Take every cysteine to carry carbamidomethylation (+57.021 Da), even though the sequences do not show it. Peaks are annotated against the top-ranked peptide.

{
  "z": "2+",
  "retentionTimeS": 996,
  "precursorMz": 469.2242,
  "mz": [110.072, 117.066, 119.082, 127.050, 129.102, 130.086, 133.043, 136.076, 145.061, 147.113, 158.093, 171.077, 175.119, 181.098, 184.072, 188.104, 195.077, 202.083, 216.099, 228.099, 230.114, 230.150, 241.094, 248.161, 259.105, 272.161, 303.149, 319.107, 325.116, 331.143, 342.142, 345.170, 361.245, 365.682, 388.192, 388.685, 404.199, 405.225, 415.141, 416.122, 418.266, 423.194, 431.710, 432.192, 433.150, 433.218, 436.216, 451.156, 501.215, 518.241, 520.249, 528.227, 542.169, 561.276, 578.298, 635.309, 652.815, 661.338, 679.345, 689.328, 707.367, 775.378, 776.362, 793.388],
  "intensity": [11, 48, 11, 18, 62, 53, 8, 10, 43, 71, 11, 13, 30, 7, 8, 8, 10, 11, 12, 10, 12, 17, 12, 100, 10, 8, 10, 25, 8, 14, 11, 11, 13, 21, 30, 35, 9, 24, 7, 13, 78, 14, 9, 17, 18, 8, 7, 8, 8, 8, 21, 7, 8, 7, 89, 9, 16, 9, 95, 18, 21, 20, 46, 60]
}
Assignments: 117.066 (a2); 127.050 (b2-H2O); 129.102 (y1-H2O); 130.086 (y1-NH3); 133.043 (immonium C(cam)); 145.061 (b2); 147.113 (y1); 184.072 (int. SN-H2O); 188.104 (int. NT-CO); 202.083 (int. SN); 216.099 (int. NT); 230.150 (y2-H2O); 241.094 (b3-H2O); 248.161 (y2); 259.105 (b3); 272.161 (int. GIT); 319.107 (int. TCG); 331.143 (int. CGI); 342.142 (b4-H2O); 361.245 (y3); 388.192 (y7-H2O 2+); 388.685 (y7-NH3 2+); 418.266 (y4); 431.710 (y8-H2O 2+); 432.192 (int. TCGI); 433.150 (int. NTCG); 561.276 (y5-NH3); 578.298 (y5); 661.338 (y6-H2O); 679.345 (y6); 775.378 (y7-H2O); 776.362 (y7-NH3); 793.388 (y7)
Peptide candidates:
1) GSNTCGITK (prob. 99%)
Mods: only the fixed ones
Calculated mass: 936.4335 Da
Mass error: +0.4 ppm
Matched intensity: 74%
From protein: Cathepsin W (CTSW, P56202)
Residues the ladder does not order: G1-S2

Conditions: This sample is of Homo sapiens origin. The sample: clinical group: histologically normal; time: adult; material: natural killer cells; extract: SDS-PAGE gel protein fractionation; method: gel fractionation, LTQ Orbitrap Elite; fraction: 24. Digestion: trypsin. Fragmented by HCD.